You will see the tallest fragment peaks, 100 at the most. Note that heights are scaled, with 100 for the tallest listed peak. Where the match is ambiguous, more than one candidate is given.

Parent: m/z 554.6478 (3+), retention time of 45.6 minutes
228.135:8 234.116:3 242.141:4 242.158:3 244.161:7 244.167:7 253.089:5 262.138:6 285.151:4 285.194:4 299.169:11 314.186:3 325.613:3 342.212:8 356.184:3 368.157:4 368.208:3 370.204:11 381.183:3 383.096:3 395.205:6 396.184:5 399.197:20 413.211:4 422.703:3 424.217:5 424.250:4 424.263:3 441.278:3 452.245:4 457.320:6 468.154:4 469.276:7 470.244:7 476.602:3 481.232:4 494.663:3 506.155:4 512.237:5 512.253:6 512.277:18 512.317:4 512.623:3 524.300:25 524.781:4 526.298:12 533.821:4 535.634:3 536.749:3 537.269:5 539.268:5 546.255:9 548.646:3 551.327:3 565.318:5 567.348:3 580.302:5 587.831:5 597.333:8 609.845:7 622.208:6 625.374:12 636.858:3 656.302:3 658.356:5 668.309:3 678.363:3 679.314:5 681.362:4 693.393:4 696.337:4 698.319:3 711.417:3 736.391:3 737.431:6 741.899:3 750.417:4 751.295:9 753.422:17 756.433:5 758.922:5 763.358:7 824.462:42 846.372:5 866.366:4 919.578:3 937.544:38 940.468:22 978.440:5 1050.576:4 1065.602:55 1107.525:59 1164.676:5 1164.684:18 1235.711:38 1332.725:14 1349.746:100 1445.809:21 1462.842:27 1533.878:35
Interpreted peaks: int. LN at 228.135, y(2) at 262.138, int. ALN at 299.169, y(6)-H2O²⁺ at 368.208, y(3)-H2O at 381.183, y(3) at 399.197, int. NAVQ at 413.211, y(8)²⁺ at 469.276, b(6)-NH3 at 481.232, y(4) at 512.277, y(9)-H2O²⁺ at 524.300, parent-H2O³⁺ at 548.646, b(7)-NH3 at 580.302, b(7) at 597.333, y(11)-NH3²⁺ at 609.845, y(5) at 625.374, y(6)-NH3 at 736.391, y(6) at 753.422, y(14)-NH3²⁺ at 758.922, y(7) at 824.462, y(8) at 937.544, y(9) at 1065.602, y(10) at 1164.676, y(11) at 1235.711, y(12)-NH3 at 1332.725, y(12) at 1349.746, y(13)-NH3 at 1445.809, y(13) at 1462.842, y(14) at 1533.878
Plausible peptides:
#1 GAALNAVQIAQLLHDK: near certain, 99%
Mods: none
Elemental formula: C73H124N22O22
Monoisotopic mass: 1660.9261 Da
Precursor mass error: -2.7 ppm
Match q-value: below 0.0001
Source protein: Aspartate-semialdehyde dehydrogenase (asd, A0A0H3C356)
Residues: 318-333
Organism: Caulobacter vibrioides
Observed mass: 1660.922 Da
Order taken from the database: G1-A2, D15-K16

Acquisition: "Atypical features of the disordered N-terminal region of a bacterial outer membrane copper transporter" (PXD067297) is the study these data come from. Sampled organism(s): Caulobacter vibrioides NA1000. Recorded for this sample: strain: NA1000; medium: PYE. Digestion of the proteins employed trypsin. For these measurements the instrument was timsTOF Pro.